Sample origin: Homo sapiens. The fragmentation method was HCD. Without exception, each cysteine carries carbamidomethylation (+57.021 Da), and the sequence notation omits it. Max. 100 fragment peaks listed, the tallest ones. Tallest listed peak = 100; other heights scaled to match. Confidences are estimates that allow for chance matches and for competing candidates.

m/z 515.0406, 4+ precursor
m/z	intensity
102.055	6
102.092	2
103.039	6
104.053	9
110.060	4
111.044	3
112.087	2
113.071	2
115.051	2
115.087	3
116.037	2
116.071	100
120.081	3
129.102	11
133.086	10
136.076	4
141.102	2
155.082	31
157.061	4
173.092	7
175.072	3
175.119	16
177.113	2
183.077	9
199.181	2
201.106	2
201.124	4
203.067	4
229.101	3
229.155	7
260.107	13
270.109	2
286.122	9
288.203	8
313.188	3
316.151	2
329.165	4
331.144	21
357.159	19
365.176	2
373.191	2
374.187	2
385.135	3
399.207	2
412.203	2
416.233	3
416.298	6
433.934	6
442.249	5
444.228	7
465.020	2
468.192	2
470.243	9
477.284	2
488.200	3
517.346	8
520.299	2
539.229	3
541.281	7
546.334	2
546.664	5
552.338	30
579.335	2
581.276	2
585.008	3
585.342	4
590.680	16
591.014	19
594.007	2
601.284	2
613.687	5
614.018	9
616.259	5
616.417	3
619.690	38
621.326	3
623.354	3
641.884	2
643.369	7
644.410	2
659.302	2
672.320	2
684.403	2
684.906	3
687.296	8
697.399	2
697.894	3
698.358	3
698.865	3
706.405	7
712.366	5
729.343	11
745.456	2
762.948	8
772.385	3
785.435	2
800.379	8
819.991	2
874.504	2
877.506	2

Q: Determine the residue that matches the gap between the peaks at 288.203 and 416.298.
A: The observed gap, 128.095, agrees with the residue mass of lysine (K), 128.095.

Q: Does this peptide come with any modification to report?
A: No modifications to list.

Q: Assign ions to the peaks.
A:
* 175.119 = y_1
* 288.203 = y_2
* 416.298 = y_3
* 517.346 = y_4
* 616.417 = y_5
* 745.456 = y_6
* 874.504 = y_7
* 433.934 = y_10 3+
* 552.338 = y_13 3+
* 590.680 = y_14 3+
* 619.690 = y_15 3+
* 465.020 = y_15 4+
* 643.369 = y_16 3+
* 641.884 = y_10-NH3 2+
* 706.405 = y_11-NH3 2+
* 762.948 = y_12-NH3 2+
* 183.077 = b_2-H2O
* 270.109 = b_3-H2O
* 385.135 = b_4-H2O
* 712.366 = b_12-H2O 2+
* 102.055 = a_1
* 173.092 = a_2
* 316.151 = internal SDL
* 112.087 = R-NH3 immonium
* 591.014 = y_14 3+ isotope

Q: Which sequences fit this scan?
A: EASDLLERLREEVTKLR
Chance of being right: 99%
Competing matches: none found